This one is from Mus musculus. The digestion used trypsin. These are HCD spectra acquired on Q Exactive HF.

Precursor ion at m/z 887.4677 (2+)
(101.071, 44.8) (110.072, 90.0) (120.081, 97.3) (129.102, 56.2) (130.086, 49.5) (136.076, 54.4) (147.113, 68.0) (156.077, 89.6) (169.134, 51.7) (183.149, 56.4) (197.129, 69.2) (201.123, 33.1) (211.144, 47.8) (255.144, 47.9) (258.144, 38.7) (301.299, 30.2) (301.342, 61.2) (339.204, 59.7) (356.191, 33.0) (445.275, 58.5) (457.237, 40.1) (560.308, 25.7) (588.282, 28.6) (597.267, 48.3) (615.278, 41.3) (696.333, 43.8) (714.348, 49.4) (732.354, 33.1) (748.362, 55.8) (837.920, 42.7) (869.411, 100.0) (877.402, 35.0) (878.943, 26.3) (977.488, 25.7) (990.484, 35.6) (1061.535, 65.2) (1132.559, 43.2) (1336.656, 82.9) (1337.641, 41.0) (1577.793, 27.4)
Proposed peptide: VPLQGFAALEGMN(+0.98)GIQK
Reliability: 99%
Modified residues: deamidation on N13; Molecular formula: C79H128N20O24S; Calculated mass: 1772.9131 Da; Mass error: +4.4 ppm; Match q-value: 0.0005; Protein match: E3 ubiquitin-protein ligase HUWE1 (Huwe1, Q7TMY8); Organism: Mus musculus; Residues the ladder does not order: L3-Q4, G5-F6, G11-M12, G14-Q16
Fragment ions: 101.07 imm Q | 120.08 imm F | 129.10 y1-18 | 130.09 y1-17 | 147.11 y1 | 169.13 a2 | 183.15 internal PL-28 | 197.13 b2 | 211.14 internal PL | 258.14 y2-17 | 339.20 internal PLQ | 445.28 y4 | 560.31 y5 | 748.36 y7 | 837.92 y16(2+) | 877.40 y8 | 878.94 prec-17(2+) | 990.48 y9 | 1061.54 y10 | 1132.56 y11 | 1336.66 y13 | 1577.79 y15